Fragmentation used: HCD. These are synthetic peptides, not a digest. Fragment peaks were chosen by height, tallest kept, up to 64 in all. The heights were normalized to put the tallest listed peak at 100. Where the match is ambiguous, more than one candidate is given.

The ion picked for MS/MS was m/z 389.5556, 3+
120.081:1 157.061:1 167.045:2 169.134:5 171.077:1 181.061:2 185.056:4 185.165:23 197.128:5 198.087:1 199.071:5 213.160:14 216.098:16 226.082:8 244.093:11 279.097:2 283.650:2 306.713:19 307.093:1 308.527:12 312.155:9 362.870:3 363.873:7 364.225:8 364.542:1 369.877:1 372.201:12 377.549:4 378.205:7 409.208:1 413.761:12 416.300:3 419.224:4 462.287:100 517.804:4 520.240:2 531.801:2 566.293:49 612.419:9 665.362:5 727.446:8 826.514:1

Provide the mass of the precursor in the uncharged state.
1165.645 Da, which is the difference m/z − 1.00728 multiplied by 3.

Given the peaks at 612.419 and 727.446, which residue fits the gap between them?
The two peaks differ by 115.027; this matches aspartate (D), residue mass 115.027.

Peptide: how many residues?
10 residues.

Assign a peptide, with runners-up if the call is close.
NEPVDPVKLR
P(correct): 99%

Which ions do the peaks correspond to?
169.134 internal PV-CO
197.128 internal PV
216.098 a2
226.082 b2-H2O
244.093 b2
306.713 y5 2+
308.527 y8 3+
312.155 internal PVD
364.225 y6 2+
409.208 internal PVDP
413.761 y7 2+
416.300 y3
462.287 y8 2+
517.804 y9-H2O 2+
612.419 y5
727.446 y6
826.514 y7